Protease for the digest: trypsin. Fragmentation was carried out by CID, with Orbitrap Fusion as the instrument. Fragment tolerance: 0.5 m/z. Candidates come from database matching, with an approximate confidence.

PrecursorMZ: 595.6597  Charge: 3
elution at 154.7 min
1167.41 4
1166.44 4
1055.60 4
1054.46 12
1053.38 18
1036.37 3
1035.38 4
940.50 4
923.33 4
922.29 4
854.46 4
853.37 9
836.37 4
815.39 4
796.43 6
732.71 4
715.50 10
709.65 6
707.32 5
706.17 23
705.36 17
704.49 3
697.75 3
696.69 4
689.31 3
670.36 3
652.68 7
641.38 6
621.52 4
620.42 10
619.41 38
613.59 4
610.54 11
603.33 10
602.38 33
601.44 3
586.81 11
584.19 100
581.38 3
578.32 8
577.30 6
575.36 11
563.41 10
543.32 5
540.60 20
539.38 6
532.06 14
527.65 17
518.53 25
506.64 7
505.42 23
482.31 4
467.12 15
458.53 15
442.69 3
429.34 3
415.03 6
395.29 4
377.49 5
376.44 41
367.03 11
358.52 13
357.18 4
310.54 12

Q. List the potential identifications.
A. VSLENYFSLLNEK(tmt) (confidence 99%)

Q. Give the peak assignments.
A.
mz,ion
310.54,y3++
367.03,y4++
376.44,y1
377.49,y1 isotope
429.34,b4
467.12,y6++
505.42,y2
518.53,b9-H2O++
527.65,b9++
540.60,y7++
543.32,b5
584.19,b10++
601.44,y3-H2O
602.38,y3-NH3
603.33,y3-NH3 isotope
619.41,y3
620.42,y3 isotope
705.36,b12++
715.50,y4-NH3
853.37,b7
854.46,b7 isotope
940.50,b8
1053.38,b9
1054.46,b9 isotope

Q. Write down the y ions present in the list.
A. y1, y2, y3, y4, y6 and y7.

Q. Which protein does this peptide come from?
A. Tetraspanin-6 (Tspan6, O70401), residues 44 to 56.